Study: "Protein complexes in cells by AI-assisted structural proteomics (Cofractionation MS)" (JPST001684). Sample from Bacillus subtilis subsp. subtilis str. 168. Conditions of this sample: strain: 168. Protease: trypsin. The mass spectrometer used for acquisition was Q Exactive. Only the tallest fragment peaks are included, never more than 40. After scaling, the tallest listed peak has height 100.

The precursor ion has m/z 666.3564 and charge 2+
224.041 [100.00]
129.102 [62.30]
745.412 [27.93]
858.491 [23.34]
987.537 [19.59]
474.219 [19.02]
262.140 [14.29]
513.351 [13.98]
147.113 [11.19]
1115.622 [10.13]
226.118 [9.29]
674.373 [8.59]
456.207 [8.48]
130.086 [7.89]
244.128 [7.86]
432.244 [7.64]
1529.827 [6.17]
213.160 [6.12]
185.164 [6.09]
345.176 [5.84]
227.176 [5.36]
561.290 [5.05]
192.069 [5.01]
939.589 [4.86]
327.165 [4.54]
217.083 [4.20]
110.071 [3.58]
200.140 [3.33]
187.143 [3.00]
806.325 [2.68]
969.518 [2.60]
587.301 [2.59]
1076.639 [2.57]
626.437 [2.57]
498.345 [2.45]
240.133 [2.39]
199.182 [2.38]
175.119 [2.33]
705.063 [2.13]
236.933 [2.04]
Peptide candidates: {"TDKEIALEGIDK": "99%"}
Elemental formula: C57H98N14O22; Calculated mass: 1330.6980 Da; Precursor mass error: +0.2 ppm; Explained intensity: 57%; Backbone bonds with an ion: 9 of 11; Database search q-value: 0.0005; Taxon: Bacillus subtilis; Residues the ladder does not order: T1-D2, G9-I10
Ions assigned:
147.113 → y1
262.140 → y2
432.244 → y4
561.290 → y5
674.373 → y6
745.412 → y7
858.491 → y8
987.537 → y9
1115.622 → y10
217.083 → b2
345.176 → b3
474.219 → b4
587.301 → b5
129.102 → y1-H2O
130.086 → y1-NH3
244.128 → y2-H2O
969.518 → y9-H2O
327.165 → b3-H2O
456.207 → b4-H2O